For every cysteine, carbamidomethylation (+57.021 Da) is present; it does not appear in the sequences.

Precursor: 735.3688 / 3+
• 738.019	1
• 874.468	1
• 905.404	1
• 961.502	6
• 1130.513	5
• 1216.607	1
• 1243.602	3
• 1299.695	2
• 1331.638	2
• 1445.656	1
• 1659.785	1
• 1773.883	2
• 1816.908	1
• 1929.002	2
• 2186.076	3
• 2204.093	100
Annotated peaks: y6 (874.47), y7 +S (961.50), y11 (1299.70), y16 (1929.00), b7 (905.40), b10 +PGA (1130.51), b11 +I (1243.60), b13 +SD (1445.66), b14 +K[hydroxyisobutyryl] (1659.79), precursor (2204.09)
Candidate peptides: {"M[Oxidation]QIMTHFPGAISDK[hydroxyisobutyryl]IYIH": "25%", "MQIM[Oxidation]THFPGAISDK[hydroxyisobutyryl]IYIH": "15%", "none of these": "60%"}
The doubt is over which residue is modified.

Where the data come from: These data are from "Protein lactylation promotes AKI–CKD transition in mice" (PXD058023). The sample is from Mus musculus. Sample conditions: material: kidney. For digestion, trypsin was used. MS used: timsTOF Pro. The software merged each recognised isotope cluster into one peak at charge 1.